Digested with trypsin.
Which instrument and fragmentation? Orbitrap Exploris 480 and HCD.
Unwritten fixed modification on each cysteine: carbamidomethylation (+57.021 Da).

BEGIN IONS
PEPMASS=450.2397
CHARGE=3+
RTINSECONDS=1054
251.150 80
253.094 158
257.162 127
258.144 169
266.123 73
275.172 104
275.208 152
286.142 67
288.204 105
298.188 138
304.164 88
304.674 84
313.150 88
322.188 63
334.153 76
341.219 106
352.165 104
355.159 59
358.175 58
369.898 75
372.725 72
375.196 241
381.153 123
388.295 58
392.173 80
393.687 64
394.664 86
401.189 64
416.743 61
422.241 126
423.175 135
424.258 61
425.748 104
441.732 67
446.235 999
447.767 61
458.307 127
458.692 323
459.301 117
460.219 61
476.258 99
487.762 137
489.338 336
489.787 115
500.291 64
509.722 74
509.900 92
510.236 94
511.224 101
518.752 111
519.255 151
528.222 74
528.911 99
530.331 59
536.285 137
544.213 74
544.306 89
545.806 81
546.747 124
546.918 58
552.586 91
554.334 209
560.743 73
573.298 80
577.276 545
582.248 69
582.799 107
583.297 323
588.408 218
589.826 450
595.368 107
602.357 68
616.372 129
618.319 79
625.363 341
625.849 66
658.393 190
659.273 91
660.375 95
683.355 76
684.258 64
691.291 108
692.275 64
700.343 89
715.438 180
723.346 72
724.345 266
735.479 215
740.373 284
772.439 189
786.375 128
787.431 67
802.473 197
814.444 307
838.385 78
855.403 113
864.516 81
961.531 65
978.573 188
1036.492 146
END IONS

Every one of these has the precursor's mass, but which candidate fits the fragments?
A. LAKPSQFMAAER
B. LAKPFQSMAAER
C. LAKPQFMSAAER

A fits best. Matched fragment ions of the b and y series: 12 for A, 10 for B and 8 for C.

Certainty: very strong
Matched peaks:
y4: 446.235
y5: 577.276
b6: 625.363
y6: 724.345
y3: 375.196
b7: 772.439
y9: 1036.492
b9(2+): 487.762
y9(2+): 518.752
y10(2+): 582.799
y9-NH3(2+): 510.236
int(PSQ): 313.150
y2: 304.164
b6-NH3(2+): 304.674
y11(2+): 618.319
int(PSQF): 460.219
y3-NH3: 358.175